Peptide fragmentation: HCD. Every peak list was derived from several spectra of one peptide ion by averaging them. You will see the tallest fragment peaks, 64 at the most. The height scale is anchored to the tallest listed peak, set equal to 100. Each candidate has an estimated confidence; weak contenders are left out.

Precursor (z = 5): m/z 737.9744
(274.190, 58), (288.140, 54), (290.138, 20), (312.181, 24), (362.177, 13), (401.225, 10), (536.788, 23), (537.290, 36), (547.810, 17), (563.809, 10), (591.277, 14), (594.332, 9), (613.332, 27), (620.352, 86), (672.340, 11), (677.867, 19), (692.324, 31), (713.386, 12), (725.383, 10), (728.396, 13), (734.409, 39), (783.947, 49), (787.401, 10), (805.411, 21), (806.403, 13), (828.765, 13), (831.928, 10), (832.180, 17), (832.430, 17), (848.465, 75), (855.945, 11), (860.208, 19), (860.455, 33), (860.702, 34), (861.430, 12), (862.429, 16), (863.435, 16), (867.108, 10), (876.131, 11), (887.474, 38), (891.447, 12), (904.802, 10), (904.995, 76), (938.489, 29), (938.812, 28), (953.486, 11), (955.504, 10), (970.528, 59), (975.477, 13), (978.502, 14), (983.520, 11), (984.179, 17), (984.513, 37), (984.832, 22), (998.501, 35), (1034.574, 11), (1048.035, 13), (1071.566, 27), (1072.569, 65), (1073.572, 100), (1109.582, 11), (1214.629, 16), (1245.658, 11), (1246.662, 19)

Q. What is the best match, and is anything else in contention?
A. TM[Oxidation]LFNIHTLDWDDKMLEVLDIPREMLPEVR
P(correct): 0.95
Could also be: none

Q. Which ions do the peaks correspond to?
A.
274.190,y2
563.809,y9++
620.352,y10++
677.867,y11++
734.409,y12++
783.947,y13++
848.465,y14++
970.528,y16++
1034.574,y17++
728.396,y18+++
828.765,y20+++
867.108,y21+++
904.802,y22+++
984.179,y24+++
362.177,b3
1109.582,y9-NH3
984.513,y24+++ isotope
984.832,y24+++ 2nd isotope